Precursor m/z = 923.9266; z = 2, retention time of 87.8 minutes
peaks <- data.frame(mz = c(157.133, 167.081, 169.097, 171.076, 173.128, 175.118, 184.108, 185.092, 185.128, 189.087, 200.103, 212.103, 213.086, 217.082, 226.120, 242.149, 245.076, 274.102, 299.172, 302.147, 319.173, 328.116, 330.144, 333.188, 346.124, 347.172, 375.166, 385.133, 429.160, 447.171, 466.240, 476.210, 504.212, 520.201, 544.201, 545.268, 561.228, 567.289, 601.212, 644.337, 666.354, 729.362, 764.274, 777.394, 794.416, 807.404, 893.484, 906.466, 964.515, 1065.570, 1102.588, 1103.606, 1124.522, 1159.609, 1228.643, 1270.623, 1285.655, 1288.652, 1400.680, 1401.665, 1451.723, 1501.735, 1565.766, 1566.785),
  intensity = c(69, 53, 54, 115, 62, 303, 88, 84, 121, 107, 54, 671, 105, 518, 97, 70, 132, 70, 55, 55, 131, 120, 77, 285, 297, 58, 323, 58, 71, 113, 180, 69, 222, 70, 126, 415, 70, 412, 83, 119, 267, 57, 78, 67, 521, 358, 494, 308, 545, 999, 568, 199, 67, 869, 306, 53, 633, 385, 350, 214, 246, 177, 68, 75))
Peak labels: y1 (175.118), y3 (319.173), y4 (466.240), y5 (567.289), y6 (666.354), y7 (794.416), y8 (893.484), y9 (964.515), y10 (1065.570), y11 (1228.643), y12 (1285.655), y13 (1400.680), y14 (1501.735), b2 (217.082), b3 (346.124), b4 (447.171), y3-NH3 (302.147), y7-NH3 (777.394), b3-H2O (328.116), b4-H2O (429.160), b6-H2O (601.212), b7-H2O (764.274), a2 (189.087), int. DE (245.076), int. TDG (274.102), int. AVQ (299.172)
Assignment: TDETDGYTAVQVTFGSR
Conf.: 0.99
PTMs: none; Molecular formula: C78H119N21O31; Precursor error: +0.3 ppm; Cleavages seen: 14 of 16; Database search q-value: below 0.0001; Protein: Large ribosomal subunit protein uL3 (rplC, Q1LI37); Species: Cupriavidus metallidurans; Neutral mass: 1845.839 Da; Order taken from the database: T1-D2, G15-S16
Likely co-fragmented peptide: IAPNYEGPVVYVPDASR (2+, m/z 923.97): b2 (185.128), y3 (333.188), y5 (545.268), y6 (644.337), y7 (807.404), y8 (906.466), y10 (1102.588), y11 (1159.609), y12 (1288.652), y13 (1451.723), y14 (1565.766)

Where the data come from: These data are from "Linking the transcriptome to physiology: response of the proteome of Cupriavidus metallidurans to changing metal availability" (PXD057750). This one is from Cupriavidus metallidurans CH34. Sample conditions: medium: Tris-buffered mineral salt medium with sodium gluconate. The digestion used trypsin. How were the spectra acquired? On Orbitrap Exploris 480, using HCD.